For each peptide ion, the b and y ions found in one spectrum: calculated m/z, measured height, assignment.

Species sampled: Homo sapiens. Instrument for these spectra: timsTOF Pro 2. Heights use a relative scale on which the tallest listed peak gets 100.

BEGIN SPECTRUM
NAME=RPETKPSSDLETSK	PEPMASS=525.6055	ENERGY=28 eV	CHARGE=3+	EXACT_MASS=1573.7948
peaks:
254.161   25 b2
335.193   37 y3
355.203   69 b6++
398.719   50 b7++
482.235   55 y9++
484.251   24 b4
556.291   35 b10++
577.319   33 y5
612.346   100 b5
620.812   46 b11++
671.336   33 b12++
709.854   23 y13++
714.852   42 b13++
779.378   47 y7
866.410   38 y8
963.463   26 y9
998.490   37 b9
END SPECTRUM

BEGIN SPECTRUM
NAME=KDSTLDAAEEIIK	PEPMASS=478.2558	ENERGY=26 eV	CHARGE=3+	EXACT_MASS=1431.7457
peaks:
244.129   100 b2
373.281   78 y3
432.209   39 b4
502.324   82 y4
545.293   99 b5
631.366   74 y5
660.320   98 b6
702.403   91 y6
731.357   79 b7
773.440   58 y7
888.467   56 y8
931.437   81 b9
END SPECTRUM

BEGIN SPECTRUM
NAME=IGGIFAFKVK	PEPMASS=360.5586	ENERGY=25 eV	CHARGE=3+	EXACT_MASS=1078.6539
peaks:
370.229   81 y6++
374.276   79 y3
521.345   79 y4
592.382   79 y5
739.450   100 y6
END SPECTRUM

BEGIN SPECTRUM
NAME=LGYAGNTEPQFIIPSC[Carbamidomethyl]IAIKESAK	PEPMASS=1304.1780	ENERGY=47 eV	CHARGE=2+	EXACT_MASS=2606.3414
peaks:
562.320   100 y5
675.404   66 y6
1203.640   44 y11
1316.724   62 y12
1404.716   23 b13
END SPECTRUM

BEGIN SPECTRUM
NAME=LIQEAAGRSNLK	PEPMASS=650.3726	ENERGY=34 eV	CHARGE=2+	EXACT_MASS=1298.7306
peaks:
227.175   88 b2
355.234   100 b3
374.240   70 y3
484.277   83 b4
617.373   24 y5
674.394   49 y6
745.432   77 y7
816.469   23 y8
945.511   44 y9
1040.548   48 b10
1073.570   61 y10
1153.632   35 b11
END SPECTRUM

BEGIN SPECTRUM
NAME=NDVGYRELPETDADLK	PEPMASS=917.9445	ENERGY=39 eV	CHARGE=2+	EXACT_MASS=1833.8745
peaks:
446.261   64 y4
834.374   60 b7
888.431   100 y8
947.458   76 b8
1173.553   91 b10
1389.628   40 b12
1575.692   98 b14
END SPECTRUM

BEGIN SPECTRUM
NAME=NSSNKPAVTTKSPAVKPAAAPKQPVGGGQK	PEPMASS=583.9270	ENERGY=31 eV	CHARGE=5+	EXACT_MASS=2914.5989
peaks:
266.130   30 b5++
289.114   19 b3
321.682   26 y7++
403.157   17 b4
446.236   26 y5
498.285   24 y10++
531.252   13 b5
533.804   25 y11++
545.304   11 y6
569.322   16 y12++
604.841   20 y13++
608.320   26 b12++
628.305   18 b6
642.357   100 y7
653.367   20 y14++
692.365   9 b14++
699.342   14 b7
741.899   22 b15++
770.416   8 y8
798.410   12 b8
805.947   15 b16++
850.994   9 y18++
854.473   25 b17++
894.510   24 y19++
899.458   21 b9
961.029   19 b20++
995.563   19 y10
1000.506   8 b10
1009.081   25 y21++
1073.603   15 b22++
1109.139   17 y23++
1128.601   10 b11
1137.632   16 b23++
1137.637   11 y12
1208.675   15 y13
1215.633   10 b12
END SPECTRUM

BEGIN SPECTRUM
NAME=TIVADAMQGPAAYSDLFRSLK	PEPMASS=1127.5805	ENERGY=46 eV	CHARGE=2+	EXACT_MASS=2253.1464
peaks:
500.271   100 b5
503.330   78 y4
763.482   78 y6
878.509   45 y7
965.541   63 y8
1128.605   63 y9
1270.679   18 y11
1552.812   39 y14
END SPECTRUM

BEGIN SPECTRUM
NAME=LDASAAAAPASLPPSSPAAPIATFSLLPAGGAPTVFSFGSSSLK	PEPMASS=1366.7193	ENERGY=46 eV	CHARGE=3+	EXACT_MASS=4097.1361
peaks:
458.225   100 b5
529.262   71 b6
600.299   34 b7
671.336   84 b8
725.383   78 y7
805.415   99 y17++
812.415   47 y8
861.957   51 y18++
926.458   85 b11
1039.542   79 b12
1256.652   60 y12
1320.679   67 b15
1512.769   10 y16
1530.308   48 y32++
1609.822   89 y17
1646.838   52 b19
END SPECTRUM

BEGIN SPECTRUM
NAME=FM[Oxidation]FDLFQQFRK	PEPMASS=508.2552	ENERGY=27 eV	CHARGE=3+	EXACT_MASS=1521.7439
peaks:
295.111   60 b2
427.238   77 y6++
442.180   53 b3
450.282   67 y3
483.780   66 y7++
541.293   45 y8++
557.206   53 b4
578.341   63 y4
614.827   100 y9++
670.291   65 b5
688.345   57 y10++
688.826   53 b10++
706.399   85 y5
817.359   39 b6
853.468   6 y6
966.552   95 y7
1081.579   36 y8
1375.683   6 y10
END SPECTRUM

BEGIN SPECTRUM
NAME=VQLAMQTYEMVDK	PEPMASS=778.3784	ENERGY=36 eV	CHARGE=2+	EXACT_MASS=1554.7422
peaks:
341.218   60 b3
361.208   56 y3
543.296   66 b5
772.402   100 b7
784.355   65 y6
885.402   32 y7
1013.461   57 y8
1144.501   74 y9
1215.538   27 y10
1294.617   38 b11
1328.622   81 y11
END SPECTRUM